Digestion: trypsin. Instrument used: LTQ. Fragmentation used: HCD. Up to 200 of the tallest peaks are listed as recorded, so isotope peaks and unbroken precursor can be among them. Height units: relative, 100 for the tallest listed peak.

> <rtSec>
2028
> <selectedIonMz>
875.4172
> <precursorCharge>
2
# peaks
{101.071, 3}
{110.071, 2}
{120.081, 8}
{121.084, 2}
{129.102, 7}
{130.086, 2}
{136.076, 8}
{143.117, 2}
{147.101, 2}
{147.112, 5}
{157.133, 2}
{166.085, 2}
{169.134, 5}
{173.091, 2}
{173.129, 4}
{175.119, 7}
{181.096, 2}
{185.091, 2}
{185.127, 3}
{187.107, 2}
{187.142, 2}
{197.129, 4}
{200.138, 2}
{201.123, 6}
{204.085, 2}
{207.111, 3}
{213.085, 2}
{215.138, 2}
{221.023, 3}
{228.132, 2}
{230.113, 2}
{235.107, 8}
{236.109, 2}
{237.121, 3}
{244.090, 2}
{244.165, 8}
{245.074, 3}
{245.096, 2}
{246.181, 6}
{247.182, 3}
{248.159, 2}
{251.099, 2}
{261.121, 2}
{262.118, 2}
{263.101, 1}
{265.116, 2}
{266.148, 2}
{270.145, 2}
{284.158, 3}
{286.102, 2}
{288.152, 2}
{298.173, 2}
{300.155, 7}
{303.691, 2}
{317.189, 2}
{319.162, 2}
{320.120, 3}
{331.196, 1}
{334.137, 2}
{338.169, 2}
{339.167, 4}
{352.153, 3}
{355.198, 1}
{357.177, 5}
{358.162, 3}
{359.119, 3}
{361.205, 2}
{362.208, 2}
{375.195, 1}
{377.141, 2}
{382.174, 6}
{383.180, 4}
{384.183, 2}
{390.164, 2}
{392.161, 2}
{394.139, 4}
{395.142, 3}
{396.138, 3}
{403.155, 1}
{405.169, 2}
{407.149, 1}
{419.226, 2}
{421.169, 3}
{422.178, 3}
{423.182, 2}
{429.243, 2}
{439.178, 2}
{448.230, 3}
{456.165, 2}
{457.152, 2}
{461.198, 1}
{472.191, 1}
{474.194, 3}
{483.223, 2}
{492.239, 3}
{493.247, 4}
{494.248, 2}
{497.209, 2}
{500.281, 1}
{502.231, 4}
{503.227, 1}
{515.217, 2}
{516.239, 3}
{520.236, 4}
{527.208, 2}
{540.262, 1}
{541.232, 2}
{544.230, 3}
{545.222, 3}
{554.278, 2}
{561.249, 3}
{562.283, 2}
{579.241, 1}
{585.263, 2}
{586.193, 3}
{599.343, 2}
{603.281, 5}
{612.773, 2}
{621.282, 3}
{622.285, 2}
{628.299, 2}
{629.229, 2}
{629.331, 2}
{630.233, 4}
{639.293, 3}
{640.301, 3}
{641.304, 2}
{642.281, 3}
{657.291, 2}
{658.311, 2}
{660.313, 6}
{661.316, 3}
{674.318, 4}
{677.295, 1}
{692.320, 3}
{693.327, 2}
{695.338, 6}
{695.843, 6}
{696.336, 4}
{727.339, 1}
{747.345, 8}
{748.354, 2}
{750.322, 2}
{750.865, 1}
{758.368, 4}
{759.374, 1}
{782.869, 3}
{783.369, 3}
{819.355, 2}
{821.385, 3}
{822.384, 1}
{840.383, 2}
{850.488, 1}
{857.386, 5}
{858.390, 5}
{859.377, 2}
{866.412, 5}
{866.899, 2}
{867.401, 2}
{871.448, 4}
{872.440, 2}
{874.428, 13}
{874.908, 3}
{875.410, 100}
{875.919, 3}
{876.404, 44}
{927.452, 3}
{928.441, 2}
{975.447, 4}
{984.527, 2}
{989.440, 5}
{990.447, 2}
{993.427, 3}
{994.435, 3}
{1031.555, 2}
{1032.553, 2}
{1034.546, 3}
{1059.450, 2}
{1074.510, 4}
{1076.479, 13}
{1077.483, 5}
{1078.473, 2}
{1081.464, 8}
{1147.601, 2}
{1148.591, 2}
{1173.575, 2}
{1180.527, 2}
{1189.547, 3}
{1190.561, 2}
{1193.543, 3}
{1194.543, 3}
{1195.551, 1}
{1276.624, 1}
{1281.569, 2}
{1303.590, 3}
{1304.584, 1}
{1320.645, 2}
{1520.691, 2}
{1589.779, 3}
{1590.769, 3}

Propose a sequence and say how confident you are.
IADFNLSNQSPDMAAR - secure

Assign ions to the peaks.
y1 175.119, y3 317.189, y4 448.230, y6 660.313, y7 747.345, y9 989.440, y10 1076.479, y11 1189.547, y12 1303.590, b2 185.127, b3 300.155, y8-H2O 857.386, y10-NH3 1059.450, b5-NH3 544.230, a2 157.133, precursor-H2O++ 866.412, precursor-NH3++ 866.899, precursor++ 875.410, ADF internal 334.137, DFN internal 377.141, imm. Q 101.071, imm. F 120.081, imm. F isotope 121.084, y6 isotope 661.316, y7 isotope 748.354, y8-H2O isotope 858.390, precursor-NH3++ isotope 867.401, y9 isotope 990.447, y10 isotope 1077.483, y11 isotope 1190.561, y12 isotope 1304.584